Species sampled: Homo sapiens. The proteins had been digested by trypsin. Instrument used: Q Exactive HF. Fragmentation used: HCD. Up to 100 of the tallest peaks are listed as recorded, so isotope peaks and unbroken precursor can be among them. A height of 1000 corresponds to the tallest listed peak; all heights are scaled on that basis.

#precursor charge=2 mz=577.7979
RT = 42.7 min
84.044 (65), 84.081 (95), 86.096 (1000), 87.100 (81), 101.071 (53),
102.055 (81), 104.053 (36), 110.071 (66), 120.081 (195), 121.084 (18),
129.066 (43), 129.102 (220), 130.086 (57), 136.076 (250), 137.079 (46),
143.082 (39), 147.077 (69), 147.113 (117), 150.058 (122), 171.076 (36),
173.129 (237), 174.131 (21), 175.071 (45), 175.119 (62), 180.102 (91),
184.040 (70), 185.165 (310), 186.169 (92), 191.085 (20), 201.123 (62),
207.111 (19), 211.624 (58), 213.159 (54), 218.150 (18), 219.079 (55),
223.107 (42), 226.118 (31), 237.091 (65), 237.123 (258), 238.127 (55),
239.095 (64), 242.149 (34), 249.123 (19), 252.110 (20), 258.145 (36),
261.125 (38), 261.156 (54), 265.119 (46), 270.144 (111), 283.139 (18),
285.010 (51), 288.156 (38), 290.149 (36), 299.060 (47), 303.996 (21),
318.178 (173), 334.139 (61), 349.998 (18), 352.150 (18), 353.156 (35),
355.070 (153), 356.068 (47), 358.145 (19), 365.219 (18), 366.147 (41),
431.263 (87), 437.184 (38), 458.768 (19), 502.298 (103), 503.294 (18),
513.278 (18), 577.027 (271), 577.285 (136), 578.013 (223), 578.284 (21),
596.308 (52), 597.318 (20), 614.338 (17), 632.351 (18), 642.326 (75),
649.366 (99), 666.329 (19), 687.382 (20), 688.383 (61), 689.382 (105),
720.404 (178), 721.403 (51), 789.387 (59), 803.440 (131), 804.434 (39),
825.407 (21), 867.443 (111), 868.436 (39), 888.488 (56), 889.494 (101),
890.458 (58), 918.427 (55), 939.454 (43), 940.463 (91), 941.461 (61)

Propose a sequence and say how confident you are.
SSIM(ox)AFAIGNK
Confidence: 0.99
Lower-ranked matches: none in contention

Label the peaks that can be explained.
86.10 Imm-L/I, 129.10 y1-H2O, 120.08 Imm-F, 720.40 y7, 318.18 y3, 803.44 y8-CH4SO, 147.11 y1, 270.14 b3-H2O, 867.44 y8, 502.30 y5, 649.37 y6, 84.08 Imm-K-NH3, 431.26 y4, 87.10 Imm-L/I isotope, 147.08 a2, 130.09 y1-NH3, 261.16 y2, 721.40 y7 isotope, 175.07 b2, 366.15 int. M(ox)AF, 437.18 int. M(ox)AFA, 288.16 b3, 104.05 Imm-M, 290.15 int. AFA, 242.15 int. AIG, 121.08 Imm-F isotope